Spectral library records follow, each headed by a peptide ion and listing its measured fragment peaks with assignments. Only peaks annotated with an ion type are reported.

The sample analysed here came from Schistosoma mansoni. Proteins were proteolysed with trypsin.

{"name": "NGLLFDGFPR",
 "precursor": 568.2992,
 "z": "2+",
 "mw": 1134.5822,
 "peak_mz": [86.097,120.081,738.357,851.439,476.262,285.156,591.290,172.071,255.145,175.119,268.130,88.040,87.056,144.077,272.172,112.087,964.516],
 "i": [100,29,24,22,19,14,10,10,6,5,4,4,4,4,3,2,1],
 "annotation": ["immonium L/I","immonium F","y6","y7","y4","b3","y5","b2","y2-NH3","y1","b3-NH3","immonium D","a1","a2","y2","immonium R-NH3","y8"]}
Estimated probability: 99%

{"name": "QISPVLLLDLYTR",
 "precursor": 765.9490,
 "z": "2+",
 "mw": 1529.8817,
 "peak_mz": [136.075,175.118,214.155,1289.744,552.313,893.509,1006.601,780.423,1202.722,311.170,242.149,667.338,310.212,225.122,284.160,224.138,342.202,312.152,508.273,397.243,329.182],
 "i": [100,86,82,76,72,65,56,50,39,34,33,28,25,23,23,22,20,18,15,15,13],
 "annotation": ["immonium Y","y1","a2","y11","y4","y7","y8","y6","y10","b3-H2O","b2","y5","PVL internal","b2-NH3","SPV internal","b2-H2O","LLD internal","b3-NH3","b5-NH3","ISPV internal","b3"]}
Estimated probability: 99%

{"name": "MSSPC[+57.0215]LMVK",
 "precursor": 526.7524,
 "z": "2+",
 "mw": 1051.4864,
 "peak_mz": [86.097,104.053,129.102,84.081,147.113,130.086,747.389,921.447,371.175,650.336,377.224,191.085,219.080,834.422,490.310,133.043],
 "i": [100,36,35,32,16,15,12,9,5,5,4,4,4,4,4,3],
 "annotation": ["immonium L/I","immonium M","y1-H2O","immonium K-NH3","y1","y1-NH3","y6","y8","PC[+57.0215]L internal","y5","y3","a2","b2","y7","y4","immonium C(cam)"]}
Estimated probability: 99%